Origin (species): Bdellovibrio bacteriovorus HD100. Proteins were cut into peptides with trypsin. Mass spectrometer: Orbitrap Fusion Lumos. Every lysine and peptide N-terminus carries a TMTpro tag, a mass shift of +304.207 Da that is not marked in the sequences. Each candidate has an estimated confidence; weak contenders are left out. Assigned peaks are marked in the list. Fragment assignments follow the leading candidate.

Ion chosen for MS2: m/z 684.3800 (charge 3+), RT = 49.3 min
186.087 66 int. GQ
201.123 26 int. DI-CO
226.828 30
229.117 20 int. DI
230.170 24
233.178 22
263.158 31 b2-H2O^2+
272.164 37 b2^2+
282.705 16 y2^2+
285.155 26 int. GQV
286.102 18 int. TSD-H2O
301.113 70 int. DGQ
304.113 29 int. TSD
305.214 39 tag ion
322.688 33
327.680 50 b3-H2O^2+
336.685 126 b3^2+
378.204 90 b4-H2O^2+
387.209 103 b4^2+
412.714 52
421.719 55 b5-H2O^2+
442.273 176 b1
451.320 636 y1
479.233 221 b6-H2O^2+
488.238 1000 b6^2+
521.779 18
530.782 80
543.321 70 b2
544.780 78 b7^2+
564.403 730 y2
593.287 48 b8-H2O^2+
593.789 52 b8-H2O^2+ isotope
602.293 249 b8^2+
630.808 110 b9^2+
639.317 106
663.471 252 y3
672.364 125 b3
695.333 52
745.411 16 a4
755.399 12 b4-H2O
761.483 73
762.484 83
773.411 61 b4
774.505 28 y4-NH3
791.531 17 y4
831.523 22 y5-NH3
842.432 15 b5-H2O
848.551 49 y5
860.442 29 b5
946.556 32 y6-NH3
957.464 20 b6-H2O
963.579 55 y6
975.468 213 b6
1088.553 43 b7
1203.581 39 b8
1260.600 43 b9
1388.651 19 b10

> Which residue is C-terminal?
Lysine, symbol K.

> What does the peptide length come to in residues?
It contains 13 residues.

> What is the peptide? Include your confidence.
HTETSDIDGQVIK
Reliability: almost certain

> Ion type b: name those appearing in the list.
b1, b2, b3, b4, b5, b6, b7, b8, b9 and b10.

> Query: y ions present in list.
y1, y2, y3, y4, y5 and y6.

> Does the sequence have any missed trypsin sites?
No missed sites.